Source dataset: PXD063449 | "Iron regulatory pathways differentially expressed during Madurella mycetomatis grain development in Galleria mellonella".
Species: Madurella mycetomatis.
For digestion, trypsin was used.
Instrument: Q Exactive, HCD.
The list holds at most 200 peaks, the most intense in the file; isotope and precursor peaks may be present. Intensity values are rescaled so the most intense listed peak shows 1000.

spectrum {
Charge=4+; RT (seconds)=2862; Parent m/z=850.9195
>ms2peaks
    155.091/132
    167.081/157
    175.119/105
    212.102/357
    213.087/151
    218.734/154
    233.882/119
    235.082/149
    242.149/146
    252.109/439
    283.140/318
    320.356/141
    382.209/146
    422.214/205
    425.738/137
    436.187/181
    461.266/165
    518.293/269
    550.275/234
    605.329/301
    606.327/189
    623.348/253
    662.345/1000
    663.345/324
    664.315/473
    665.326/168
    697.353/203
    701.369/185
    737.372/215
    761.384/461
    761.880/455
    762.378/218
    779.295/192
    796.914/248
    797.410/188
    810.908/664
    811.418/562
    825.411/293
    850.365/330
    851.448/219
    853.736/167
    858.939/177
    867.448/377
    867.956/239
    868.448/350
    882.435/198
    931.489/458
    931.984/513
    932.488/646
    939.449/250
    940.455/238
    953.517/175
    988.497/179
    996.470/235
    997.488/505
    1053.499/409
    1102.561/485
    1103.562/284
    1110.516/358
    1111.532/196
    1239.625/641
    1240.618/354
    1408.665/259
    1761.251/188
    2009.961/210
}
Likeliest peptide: HNGIQNPDLIHPGQVLQMPNSGGGGGYGSGGGSLK, high, 99%
Modified residues: none
Molecular formula: C144H226N46O48S
Explained intensity: 72%
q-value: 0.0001
Species: Madurella mycetomatis
Assignments: y5 = 461.266, y6 = 518.293, y7 = 605.329, y8 = 662.345, y9 = 825.411, y10 = 882.435, y11 = 939.449, y12 = 996.470, y13 = 1053.499, y14 = 1110.516, y17 = 1408.665, b2 = 252.109, b4 = 422.214, b5 = 550.275, b6 = 664.315, b10 = 1102.561, b11 = 1239.625, b13++ = 697.353, b14++ = 761.384, b15++ = 810.908, b16++ = 867.448, b17++ = 931.489, b2-NH3 = 235.082, b16-NH3++ = 858.939, b18-NH3++ = 988.497, int. NP = 212.102, int. PD = 213.087, int. IQ = 242.149, int. PGQ = 283.140, int. PGQV = 382.209, int. PGQVLQ = 623.348, y7 isotope = 606.327, y8 isotope = 663.345, b14++ isotope = 761.880, b14++ 2nd isotope = 762.378, b16++ isotope = 867.956, b17++ isotope = 931.984, b17++ 2nd isotope = 932.488, y11 isotope = 940.455, b10 isotope = 1103.562, b11 isotope = 1240.618